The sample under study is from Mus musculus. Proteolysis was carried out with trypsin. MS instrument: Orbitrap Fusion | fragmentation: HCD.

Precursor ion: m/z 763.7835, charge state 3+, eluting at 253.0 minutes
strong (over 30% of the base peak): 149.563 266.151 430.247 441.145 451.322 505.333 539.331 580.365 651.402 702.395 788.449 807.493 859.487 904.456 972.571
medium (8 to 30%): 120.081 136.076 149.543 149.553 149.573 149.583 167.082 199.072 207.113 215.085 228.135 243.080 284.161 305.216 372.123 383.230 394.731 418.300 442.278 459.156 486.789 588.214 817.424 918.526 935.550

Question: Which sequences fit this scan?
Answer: [+304.2071]-LSPGEALPSVVQGVAEK[+304.2071]
Estimated confidence: 0.99

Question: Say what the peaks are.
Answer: 228.135 internal GVA, 266.151 internal PSV-H2O, 284.161 internal PSV, 305.216 tag ion, 383.230 internal PSVV, 418.300 b1, 451.322 y1, 505.333 b2, 580.365 y2, 651.402 y3, 788.449 b5, 807.493 y5, 859.487 b6, 918.526 y6-NH3, 935.550 y6, 972.571 b7

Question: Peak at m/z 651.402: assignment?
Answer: What appears at m/z 651.402 is y3, namely the last 3 residues (AEK), charge 1+.

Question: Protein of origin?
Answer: Tensin-2 (Tns2, Q8CGB6), residues 940 to 956.

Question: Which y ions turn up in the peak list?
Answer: y1, y2, y3, y5 and y6.